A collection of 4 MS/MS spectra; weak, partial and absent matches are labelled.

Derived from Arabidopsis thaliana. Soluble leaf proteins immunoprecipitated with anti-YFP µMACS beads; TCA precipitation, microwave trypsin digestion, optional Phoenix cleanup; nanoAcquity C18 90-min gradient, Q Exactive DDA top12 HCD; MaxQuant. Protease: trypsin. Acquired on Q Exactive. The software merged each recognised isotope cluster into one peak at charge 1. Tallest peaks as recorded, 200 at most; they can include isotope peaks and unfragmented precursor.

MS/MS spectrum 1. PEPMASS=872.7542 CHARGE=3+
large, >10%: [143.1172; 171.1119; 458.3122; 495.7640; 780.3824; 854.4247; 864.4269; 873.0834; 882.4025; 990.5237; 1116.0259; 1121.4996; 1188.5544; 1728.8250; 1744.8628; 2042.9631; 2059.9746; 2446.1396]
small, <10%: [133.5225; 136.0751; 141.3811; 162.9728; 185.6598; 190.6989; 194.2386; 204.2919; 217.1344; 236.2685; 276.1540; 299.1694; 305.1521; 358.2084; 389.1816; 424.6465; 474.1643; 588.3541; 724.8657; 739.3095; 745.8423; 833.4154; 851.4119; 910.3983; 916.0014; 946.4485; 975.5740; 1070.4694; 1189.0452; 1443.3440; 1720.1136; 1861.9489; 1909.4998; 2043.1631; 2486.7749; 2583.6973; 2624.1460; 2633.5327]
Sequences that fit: no confident match

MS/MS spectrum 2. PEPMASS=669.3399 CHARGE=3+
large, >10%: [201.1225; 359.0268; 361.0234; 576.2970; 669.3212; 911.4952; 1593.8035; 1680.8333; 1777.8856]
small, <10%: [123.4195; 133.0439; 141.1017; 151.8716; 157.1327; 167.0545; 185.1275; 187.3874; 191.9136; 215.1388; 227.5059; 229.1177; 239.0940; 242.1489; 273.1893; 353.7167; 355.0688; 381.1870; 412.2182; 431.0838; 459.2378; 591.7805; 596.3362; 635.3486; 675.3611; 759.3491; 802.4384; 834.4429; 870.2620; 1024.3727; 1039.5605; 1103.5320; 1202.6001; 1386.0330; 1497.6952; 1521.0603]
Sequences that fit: {"DIPSGGIIALADADVPTSGSK with a sodium ion in place of a proton (+21.982 Da); the site is not settled": "40%"}
Fragment assignments: int IA-CO at 157.1327; int IA at 185.1275; a2 at 201.1225; b2 at 229.1177; int PSGGI at 412.2182; y6 at 576.2970; y12^2+ at 591.7805; y7 at 675.3611; y17 at 1593.8035; y18 at 1680.8333; y19 at 1777.8856

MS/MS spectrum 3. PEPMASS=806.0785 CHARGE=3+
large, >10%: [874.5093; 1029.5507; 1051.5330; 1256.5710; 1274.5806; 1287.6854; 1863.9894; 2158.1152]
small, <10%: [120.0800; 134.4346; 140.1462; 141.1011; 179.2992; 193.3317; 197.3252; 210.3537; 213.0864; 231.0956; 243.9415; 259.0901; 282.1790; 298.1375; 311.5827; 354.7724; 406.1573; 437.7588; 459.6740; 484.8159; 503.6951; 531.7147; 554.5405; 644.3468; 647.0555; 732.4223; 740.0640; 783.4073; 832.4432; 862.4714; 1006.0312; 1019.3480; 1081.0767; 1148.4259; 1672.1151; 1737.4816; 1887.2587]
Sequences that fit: {"EEFFSLVTVAEIPAEGLSGLGTK with a sodium ion in place of a proton (+21.982 Da); the site is not settled": "40%"}
Fragment assignments: imm F at 120.0800; a2 at 231.0956; b2 at 259.0901; int IPA at 282.1790; int PAE at 298.1375; b3 at 406.1573; y8 at 732.4223; y17^2+ at 832.4432; y20^2+ at 1006.0312; y11 at 1029.5507; b11-H2O at 1256.5710; b11 at 1274.5806; y19 at 1863.9894; y21 at 2158.1152

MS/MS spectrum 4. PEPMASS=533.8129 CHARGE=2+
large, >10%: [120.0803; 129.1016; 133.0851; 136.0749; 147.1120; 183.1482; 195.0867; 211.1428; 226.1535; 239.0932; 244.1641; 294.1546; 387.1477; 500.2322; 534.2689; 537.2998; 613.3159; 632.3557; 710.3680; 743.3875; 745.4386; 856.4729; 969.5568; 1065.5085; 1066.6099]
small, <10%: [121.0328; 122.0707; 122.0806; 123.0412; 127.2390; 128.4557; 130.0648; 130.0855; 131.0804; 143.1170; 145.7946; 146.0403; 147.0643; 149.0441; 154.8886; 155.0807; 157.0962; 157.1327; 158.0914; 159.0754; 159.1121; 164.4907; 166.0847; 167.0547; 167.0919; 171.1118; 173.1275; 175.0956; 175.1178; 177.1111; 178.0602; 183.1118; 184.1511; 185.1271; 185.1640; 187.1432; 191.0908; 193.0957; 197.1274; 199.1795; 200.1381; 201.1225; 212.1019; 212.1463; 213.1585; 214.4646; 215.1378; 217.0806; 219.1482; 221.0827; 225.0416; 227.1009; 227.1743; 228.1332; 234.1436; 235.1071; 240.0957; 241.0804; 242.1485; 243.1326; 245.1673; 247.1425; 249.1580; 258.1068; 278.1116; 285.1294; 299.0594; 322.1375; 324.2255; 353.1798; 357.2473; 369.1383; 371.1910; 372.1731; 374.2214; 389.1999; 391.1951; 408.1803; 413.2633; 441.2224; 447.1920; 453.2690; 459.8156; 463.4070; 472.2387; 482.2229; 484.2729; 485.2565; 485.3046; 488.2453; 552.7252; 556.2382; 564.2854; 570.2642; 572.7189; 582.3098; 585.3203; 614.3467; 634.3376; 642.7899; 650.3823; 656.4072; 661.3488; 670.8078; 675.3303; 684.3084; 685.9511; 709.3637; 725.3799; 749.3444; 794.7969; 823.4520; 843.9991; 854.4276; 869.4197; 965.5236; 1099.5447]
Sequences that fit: {"PIIEEQIPK": "99%"}
PTMs: none
Bond coverage: 8 of 8
Residues the ladder does not order: none
Fragment assignments: y1-H2O at 129.1016; y1-NH3 at 130.0855; y1 at 147.1120; a2 at 183.1482; a2 isotope at 184.1511; int II-CO at 199.1795; b2 at 211.1428; b2 isotope at 212.1463; int IE-CO at 215.1378; y2-H2O at 226.1535; int II at 227.1743; int EQ-H2O at 240.0957; int QI at 242.1485; int IE at 243.1326; y2 at 244.1641; y2 isotope at 245.1673; int EQ at 258.1068; b3 at 324.2255; int EQI-H2O at 353.1798; y3 at 357.2473; int EEQ-H2O at 369.1383; int EQI at 371.1910; int IEE at 372.1731; int EEQ at 387.1477; b4 at 453.2690; int IIEE at 485.2565; y4 at 485.3046; int IEEQ at 500.2322; b5 at 582.3098; y5 at 614.3467; b6 at 710.3680; y6-H2O at 725.3799; y6 at 743.3875; b7 at 823.4520; y7 at 856.4729; y8 at 969.5568; prec at 1066.6099